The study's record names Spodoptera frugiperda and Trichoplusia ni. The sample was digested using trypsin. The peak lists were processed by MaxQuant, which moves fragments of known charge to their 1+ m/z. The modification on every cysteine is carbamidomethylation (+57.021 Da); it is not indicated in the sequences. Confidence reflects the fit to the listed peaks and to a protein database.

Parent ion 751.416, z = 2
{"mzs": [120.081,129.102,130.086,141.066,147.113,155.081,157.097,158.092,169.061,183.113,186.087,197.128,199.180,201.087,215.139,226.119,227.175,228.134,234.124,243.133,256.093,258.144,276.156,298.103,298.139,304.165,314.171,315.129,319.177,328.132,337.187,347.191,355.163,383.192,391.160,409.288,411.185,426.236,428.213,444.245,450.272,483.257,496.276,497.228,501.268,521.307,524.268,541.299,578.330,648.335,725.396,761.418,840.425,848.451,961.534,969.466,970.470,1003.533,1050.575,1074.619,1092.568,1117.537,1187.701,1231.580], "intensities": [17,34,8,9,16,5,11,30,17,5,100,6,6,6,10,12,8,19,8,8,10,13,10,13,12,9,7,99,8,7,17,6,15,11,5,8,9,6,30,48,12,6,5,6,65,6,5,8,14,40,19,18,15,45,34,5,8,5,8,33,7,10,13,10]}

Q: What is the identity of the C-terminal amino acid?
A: Lysine (K)

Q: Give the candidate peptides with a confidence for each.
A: NAEILLSLFGPAEK
Assignment confidence: 0.99

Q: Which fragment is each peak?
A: b2 at 186.087 | b3 at 315.129 | y5 at 501.268 | y4 at 444.245 | y8 at 848.451 | y6 at 648.335 | y9 at 961.534 | y1-H2O at 129.102 | y10 at 1074.619 | a2 at 158.092 | b4 at 428.213 | y7 at 761.418 | b2-NH3 at 169.061 | immonium F at 120.081 | y1 at 147.113 | internal-GPAE at 355.163 | b3-NH3 at 298.103 | y2-H2O at 258.144 | y11 at 1187.701 | internal-GPA at 226.119 | internal-PAE at 298.139 | internal-EI-CO at 215.139 | y2 at 276.156 | b4-NH3 at 411.185 | b5 at 541.299 | internal-IL at 227.175 | y1-NH3 at 130.086 | internal-EI at 243.133 | internal-AEI at 314.171 | y3 at 347.191 | internal-AE at 201.087 | y4-H2O at 426.236 | y5-H2O at 483.257 | internal-IL-CO at 199.180 | internal-GP at 155.081 | b5-NH3 at 524.268

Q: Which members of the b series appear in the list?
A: b2, b3, b4 and b5.